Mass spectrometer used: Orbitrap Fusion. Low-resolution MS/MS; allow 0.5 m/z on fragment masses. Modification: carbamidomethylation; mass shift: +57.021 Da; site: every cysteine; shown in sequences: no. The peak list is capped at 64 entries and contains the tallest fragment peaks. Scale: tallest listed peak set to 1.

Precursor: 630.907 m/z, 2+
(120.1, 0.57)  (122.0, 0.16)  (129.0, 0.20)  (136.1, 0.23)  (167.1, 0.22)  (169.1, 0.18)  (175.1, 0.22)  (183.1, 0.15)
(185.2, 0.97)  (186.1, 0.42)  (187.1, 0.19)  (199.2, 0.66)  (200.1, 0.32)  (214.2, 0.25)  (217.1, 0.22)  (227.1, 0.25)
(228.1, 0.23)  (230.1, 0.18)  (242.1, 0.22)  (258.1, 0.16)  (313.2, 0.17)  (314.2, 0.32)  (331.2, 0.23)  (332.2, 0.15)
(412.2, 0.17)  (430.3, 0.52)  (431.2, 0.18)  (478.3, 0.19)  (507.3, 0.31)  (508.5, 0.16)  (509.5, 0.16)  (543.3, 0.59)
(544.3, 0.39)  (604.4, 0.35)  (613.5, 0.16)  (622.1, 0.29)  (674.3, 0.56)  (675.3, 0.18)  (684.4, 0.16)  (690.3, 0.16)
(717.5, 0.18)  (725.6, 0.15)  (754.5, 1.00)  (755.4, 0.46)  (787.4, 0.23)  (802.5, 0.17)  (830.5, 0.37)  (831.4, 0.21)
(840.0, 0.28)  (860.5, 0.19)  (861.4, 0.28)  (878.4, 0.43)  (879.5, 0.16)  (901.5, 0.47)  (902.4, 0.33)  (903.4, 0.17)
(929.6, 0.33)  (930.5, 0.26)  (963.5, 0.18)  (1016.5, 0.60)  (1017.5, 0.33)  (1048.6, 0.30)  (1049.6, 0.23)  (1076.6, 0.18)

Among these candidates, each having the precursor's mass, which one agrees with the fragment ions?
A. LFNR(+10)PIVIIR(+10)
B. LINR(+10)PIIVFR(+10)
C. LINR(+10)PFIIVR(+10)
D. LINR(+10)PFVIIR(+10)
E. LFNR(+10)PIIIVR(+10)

Answer: B

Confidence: 99%
Annotated peaks:
ion	m/z
immonium F	120.1
y1-18	167.1
y1	185.2
a2	199.2
b2	227.1
a3	313.2
y2-18	314.2
y2	332.2
y3	431.2
b4	507.3
y4	544.3
b5	604.4
prec-18^2+	622.1
b6	717.5
y6	754.5
y6 iso1	755.4
b7	830.5
b7 iso1	831.4
b8	929.6
b9	1076.6